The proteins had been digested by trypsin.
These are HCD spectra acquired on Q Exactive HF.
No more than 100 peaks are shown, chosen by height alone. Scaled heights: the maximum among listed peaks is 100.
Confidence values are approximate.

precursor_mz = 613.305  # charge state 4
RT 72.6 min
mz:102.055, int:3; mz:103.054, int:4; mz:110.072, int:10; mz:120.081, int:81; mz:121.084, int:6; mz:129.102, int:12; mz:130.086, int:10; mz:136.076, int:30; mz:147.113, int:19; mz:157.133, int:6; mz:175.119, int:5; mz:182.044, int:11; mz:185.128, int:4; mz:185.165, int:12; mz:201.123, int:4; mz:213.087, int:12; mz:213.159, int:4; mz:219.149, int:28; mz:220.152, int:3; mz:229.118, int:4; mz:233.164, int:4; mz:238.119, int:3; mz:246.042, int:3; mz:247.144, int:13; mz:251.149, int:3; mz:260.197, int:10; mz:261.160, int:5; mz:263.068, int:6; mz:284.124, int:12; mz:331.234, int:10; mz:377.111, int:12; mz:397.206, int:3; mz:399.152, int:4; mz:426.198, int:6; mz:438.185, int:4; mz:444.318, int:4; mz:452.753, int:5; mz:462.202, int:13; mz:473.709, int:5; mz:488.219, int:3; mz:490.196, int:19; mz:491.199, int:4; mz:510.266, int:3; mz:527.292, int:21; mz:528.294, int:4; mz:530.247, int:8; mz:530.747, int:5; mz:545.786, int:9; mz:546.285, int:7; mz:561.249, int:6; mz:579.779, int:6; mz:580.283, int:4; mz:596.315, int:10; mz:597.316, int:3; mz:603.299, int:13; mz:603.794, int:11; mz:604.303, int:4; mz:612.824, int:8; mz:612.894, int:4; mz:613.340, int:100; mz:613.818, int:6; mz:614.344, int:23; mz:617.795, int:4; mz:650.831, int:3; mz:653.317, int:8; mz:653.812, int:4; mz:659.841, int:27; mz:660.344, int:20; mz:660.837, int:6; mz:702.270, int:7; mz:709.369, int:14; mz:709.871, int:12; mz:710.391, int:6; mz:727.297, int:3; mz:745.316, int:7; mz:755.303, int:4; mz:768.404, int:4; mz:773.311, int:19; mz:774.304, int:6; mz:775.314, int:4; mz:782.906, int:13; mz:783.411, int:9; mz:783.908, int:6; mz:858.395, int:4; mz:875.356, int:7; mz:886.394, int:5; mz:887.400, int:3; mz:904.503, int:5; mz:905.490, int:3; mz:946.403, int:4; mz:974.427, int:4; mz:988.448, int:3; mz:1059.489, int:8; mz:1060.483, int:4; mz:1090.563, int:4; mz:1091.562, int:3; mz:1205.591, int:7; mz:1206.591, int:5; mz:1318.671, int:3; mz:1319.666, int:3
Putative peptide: DM(+15.99)GGLPDALFVIDADHE(+57.02)HIAIK (very low) / DM(+15.99)GGLPDALFVIDADH(+57.02)EHIAIK (very low) / DM(+15.99)GGLPDALFVIDADHEH(+57.02)IAIK (very low)
The site of the modification is ambiguous.
Observed mass: 2449.191 Da
Assigned peaks for the first candidate:
* 120.081 = imm(F)
* 219.149 = FV-CO internal
* 659.841 = y11^2
* 660.344 = y11^2+i
* 773.311 = b8
* 147.113 = y1
* 490.196 = b5
* 709.369 = y12^2
* 603.299 = y10^2
* 247.144 = FV internal
* 462.202 = a5
* 782.906 = y13^2
* 284.124 = PDA internal
* 377.111 = b4
* 129.102 = y1-H2O
* 709.871 = y12^2+i
* 185.165 = VI-CO internal
* 213.087 = PD internal
* 331.234 = y3
* 110.072 = imm(H)
* 130.086 = y1-NH3
* 260.197 = y2
* 545.786 = y9^2
* 783.411 = y13^2+i
* 702.270 = b7
* 546.285 = y9^2+i
* 745.316 = a8
* 1205.591 = y10
* 426.198 = b5-CH4SO
* 121.084 = imm(F)+i
* 157.133 = AL-CO internal
* 783.908 = y13^2+2i
* 263.068 = b2
* 904.503 = y7
* 452.753 = y7^2
* 886.394 = b9
* 1206.591 = y10+i
* 261.160 = LF internal
* 233.164 = LF-CO internal
* 1090.563 = y9
* 213.159 = VI internal
* 444.318 = y4
* 491.199 = b5+i
* 229.118 = ID internal
* 185.128 = AL internal
* 755.303 = b8-H2O
* 201.123 = ID-CO internal
* 1318.671 = y11
* 397.206 = LPDA internal
* 887.400 = b9+i
* 1319.666 = y11+i
* 650.831 = y11-H2O^2
* 1091.562 = y9+i
* 510.266 = y8^2
* 251.149 = HI internal
* 220.152 = FV-CO internal+i